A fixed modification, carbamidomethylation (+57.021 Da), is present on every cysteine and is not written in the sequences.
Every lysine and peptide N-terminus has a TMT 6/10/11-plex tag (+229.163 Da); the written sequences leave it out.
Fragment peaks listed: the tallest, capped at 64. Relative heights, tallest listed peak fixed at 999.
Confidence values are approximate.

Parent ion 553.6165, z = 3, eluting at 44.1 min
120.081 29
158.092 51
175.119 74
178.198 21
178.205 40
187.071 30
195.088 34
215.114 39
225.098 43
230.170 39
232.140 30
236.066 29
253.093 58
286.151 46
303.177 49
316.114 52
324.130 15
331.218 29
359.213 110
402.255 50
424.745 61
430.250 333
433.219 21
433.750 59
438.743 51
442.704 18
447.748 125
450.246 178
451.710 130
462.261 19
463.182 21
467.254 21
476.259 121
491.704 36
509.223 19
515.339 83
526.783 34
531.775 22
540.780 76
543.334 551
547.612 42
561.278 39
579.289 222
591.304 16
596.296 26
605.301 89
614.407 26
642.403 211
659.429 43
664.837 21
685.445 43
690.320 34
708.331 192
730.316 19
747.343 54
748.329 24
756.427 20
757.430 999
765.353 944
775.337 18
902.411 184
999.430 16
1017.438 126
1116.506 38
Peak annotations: y1 175.119, y2 232.140, y3 303.177, y4 450.246, y5 579.289, y6 708.331, y7 765.353, y8 902.411, y8++ 451.710, y9 1017.438, y9++ 509.223, y10 1116.506, b1 359.213, b2 430.250, b3 543.334, b4 642.403, b5 757.430, b6++ 447.748, b7++ 476.259, b8++ 540.780, b9++ 605.301, y1-NH3 158.092, y2-NH3 215.114, y3-NH3 286.151, y4-NH3 433.219, y5-H2O 561.278, y6-H2O 690.320, y7-H2O 747.343, y7-NH3 748.329, y8-H2O++ 442.704, y9-H2O 999.430, b6-H2O++ 438.743, b7-H2O++ 467.254, b8-H2O++ 531.775, b9-H2O++ 596.296, a1 331.218, a2 402.255, a3 515.339, a4 614.407, prec-H2O+++ 547.612, GE internal 187.071, HG internal 195.088, DH-CO internal 225.098, DH internal 253.093, GEE internal 316.114, HGE internal 324.130, GEEF internal 463.182, imm. F 120.081, whole tag 230.170
Top candidate: EALVDHGEEFAGR
Confidence in the match: secure
Other possibilities: none
Elemental formula: C69[13C]4H112N19[15N]O24 | Precursor mass error: +0.8 ppm | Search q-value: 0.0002 | Measured neutral mass: 1657.828 Da

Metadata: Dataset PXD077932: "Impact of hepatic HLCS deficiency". The sample material stems from Mus musculus. Digestion enzyme: trypsin. Peptides were fragmented with HCD and the spectra were recorded on Orbitrap Fusion Lumos.